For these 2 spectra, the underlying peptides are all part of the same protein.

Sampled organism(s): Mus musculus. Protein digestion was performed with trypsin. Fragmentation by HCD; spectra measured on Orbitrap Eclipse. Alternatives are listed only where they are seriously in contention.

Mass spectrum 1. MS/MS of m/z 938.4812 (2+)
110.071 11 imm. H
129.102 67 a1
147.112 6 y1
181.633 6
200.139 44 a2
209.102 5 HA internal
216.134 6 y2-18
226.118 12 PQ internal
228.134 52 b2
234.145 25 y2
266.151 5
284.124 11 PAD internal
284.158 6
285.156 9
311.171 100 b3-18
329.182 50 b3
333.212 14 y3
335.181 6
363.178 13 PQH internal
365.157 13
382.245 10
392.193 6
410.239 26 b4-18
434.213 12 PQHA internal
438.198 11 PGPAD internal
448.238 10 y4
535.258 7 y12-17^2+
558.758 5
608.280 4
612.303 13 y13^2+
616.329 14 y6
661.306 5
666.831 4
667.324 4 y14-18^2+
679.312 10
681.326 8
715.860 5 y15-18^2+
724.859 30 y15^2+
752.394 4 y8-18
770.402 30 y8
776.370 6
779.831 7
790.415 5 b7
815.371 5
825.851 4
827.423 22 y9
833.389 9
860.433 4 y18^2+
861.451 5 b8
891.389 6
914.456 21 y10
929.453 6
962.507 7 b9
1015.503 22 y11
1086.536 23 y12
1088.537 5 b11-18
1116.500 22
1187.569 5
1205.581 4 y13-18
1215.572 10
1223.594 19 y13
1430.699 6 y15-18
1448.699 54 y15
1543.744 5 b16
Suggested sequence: [Carbamidomethyl]-VATVPQHATSGPGPADVSK (strong, 90%)

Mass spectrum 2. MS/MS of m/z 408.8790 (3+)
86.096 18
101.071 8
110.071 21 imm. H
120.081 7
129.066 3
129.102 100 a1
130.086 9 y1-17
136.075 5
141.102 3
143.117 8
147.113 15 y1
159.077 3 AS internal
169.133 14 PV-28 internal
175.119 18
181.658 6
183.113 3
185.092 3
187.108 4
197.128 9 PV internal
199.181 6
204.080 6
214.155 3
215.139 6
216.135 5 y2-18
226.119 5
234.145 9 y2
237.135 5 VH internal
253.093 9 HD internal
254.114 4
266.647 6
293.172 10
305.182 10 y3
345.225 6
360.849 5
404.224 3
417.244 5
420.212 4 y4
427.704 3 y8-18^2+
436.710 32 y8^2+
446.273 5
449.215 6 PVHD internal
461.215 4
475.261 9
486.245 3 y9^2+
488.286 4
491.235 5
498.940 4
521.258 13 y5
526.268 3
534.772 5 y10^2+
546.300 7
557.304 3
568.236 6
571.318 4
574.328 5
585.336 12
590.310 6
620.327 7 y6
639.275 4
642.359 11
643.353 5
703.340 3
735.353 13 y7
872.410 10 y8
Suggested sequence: [Carbamidomethyl]-VPVHDVTDASK (strong, 85%)

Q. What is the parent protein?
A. Filamin-A (Flna, Q8BTM8).